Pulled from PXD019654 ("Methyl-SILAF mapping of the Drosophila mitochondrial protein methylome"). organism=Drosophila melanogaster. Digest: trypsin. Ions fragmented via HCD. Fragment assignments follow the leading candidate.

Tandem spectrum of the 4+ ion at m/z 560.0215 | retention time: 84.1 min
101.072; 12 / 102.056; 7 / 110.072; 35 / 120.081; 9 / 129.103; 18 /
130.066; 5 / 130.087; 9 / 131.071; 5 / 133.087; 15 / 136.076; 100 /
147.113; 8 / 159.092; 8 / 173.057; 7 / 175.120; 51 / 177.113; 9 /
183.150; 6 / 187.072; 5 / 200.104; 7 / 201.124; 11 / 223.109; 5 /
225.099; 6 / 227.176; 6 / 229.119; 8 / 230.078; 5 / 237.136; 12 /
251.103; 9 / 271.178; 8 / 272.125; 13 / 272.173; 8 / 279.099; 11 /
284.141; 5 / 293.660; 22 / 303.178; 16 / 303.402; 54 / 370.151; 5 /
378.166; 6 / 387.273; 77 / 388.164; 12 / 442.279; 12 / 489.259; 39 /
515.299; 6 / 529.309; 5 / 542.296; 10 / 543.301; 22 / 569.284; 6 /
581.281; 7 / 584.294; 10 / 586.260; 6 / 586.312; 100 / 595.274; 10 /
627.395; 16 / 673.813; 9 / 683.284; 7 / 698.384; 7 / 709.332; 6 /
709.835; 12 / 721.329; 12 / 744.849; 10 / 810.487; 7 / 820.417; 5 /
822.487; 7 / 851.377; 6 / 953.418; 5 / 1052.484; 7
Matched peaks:
y_1: 175.120
y_2: 303.178
y_3: 489.259
y_4: 586.312
y_4^2: 293.660
y_6: 820.417
b_2: 251.103
b_3: 388.164
b_8: 953.418
b_9: 1052.484
b_10^2: 595.274
b_12^2: 709.332
b_13^2: 744.849
y_4-17: 569.284
y_9-18^2: 584.294
b_3-18: 370.151
a_2: 223.109
VE-28 internal: 201.124
SH internal: 225.099
VE internal: 229.119
HV internal: 237.136
PW internal: 284.141
imm. Q: 101.072
imm. E: 102.056
imm. H: 110.072
imm. Y: 136.076
imm. W: 159.092
Top candidate: YSHVEEAHVHVEAYPWQR
Probability: 99%
Theoretical neutral mass: 2236.0450 Da | Precursor mass error: +5.3 ppm | Intensity explained: 54% | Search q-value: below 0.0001 | Residues the ladder does not order: Y1-S2, V4-H8, V11-E12